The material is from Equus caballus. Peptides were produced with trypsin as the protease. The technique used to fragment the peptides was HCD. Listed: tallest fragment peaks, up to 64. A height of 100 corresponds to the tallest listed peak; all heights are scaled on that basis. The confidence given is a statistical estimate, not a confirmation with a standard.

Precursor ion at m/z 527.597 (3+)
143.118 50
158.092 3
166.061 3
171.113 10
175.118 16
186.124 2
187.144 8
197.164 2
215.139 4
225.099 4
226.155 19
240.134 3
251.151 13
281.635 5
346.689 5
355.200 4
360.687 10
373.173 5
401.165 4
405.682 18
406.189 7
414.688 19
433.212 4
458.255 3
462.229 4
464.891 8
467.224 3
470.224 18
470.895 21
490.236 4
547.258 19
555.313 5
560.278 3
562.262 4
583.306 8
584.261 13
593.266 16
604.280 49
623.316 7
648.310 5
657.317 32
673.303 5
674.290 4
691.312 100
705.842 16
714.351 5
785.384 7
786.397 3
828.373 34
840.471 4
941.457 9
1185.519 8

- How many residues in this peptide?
  17 residues long.

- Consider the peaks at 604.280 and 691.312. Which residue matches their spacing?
  Observed 87.032, residue mass 87.032, matched to serine (S).

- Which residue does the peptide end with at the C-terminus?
  The residue is arginine (R).

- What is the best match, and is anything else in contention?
    AVPKEDIHSGGGGGGSR | 99%

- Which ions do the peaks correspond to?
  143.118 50 a2
158.092 3 y1-NH3
166.061 3 n/a
171.113 10 b2
175.118 16 y1
186.124 2 n/a
187.144 8 n/a
197.164 2 n/a
215.139 4 n/a
225.099 4 int. HS
226.155 19 int. PK
240.134 3 n/a
251.151 13 int. IH
281.635 5 n/a
346.689 5 n/a
355.200 4 int. PKE
360.687 10 n/a
373.173 5 int. KED
401.165 4 n/a
405.682 18 y10-H2O^2+
406.189 7 n/a
414.688 19 y10^2+
433.212 4 y5
458.255 3 n/a
462.229 4 y11-H2O^2+
464.891 8 n/a
467.224 3 n/a
470.224 18 int. PKED
470.895 21 y15^3+
490.236 4 y6
547.258 19 y7
555.313 5 n/a
560.278 3 n/a
562.262 4 n/a
583.306 8 int. PKEDI
584.261 13 y13-H2O^2+
593.266 16 y13^2+
604.280 49 y8
623.316 7 n/a
648.310 5 y14-H2O^2+
657.317 32 y14^2+
673.303 5 y9-H2O
674.290 4 y9-NH3
691.312 100 y9
705.842 16 y15^2+
714.351 5 n/a
785.384 7 n/a
786.397 3 n/a
828.373 34 y10
840.471 4 n/a
941.457 9 y11
1185.519 8 y13